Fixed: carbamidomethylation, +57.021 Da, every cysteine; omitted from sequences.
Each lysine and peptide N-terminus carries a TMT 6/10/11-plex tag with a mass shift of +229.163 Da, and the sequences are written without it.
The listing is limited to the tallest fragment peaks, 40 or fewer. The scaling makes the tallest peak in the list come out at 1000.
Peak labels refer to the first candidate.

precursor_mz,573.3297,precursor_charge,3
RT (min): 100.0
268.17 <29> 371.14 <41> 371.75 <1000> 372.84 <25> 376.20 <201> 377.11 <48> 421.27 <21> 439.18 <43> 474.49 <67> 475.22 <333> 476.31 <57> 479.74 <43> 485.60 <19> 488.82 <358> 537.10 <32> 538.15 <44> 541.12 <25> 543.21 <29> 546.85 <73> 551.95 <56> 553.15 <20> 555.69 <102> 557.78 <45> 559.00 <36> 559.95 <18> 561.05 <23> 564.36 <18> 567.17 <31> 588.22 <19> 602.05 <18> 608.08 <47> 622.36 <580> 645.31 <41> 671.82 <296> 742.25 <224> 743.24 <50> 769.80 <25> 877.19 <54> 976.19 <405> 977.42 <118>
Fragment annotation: {"376.20": "y1 +K", "475.22": "y2 +V", "588.22": "y3 +I", "645.31": "y4 +G", "742.25": "y5 +P", "371.75": "y5++", "421.27": "y6++ +V", "877.19": "b5", "439.18": "b5++", "976.19": "b6 +V", "488.82": "b6++", "537.10": "b7++ +P", "622.36": "b9++ +GI", "671.82": "b10++ +V", "479.74": "b6-H2O++", "377.11": "y1 13C", "476.31": "y2 13C", "743.24": "y5 13C"}
Proposed peptides: {"MLQCDVPGIVK": 0.99}
Calculated mass: 1716.9672 Da; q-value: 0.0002; Protein: E3 ubiquitin-protein ligase DZIP3 (Dzip3, Q7TPV2); Location: 326-336; Species: Mus musculus; Observed mass: 1716.967 Da

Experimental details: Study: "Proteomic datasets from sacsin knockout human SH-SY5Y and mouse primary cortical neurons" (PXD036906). Biological source: Mus musculus. Cleavage enzyme: trypsin. Fragmentation technique: CID. The fragment scans are low resolution (about ±0.5 m/z).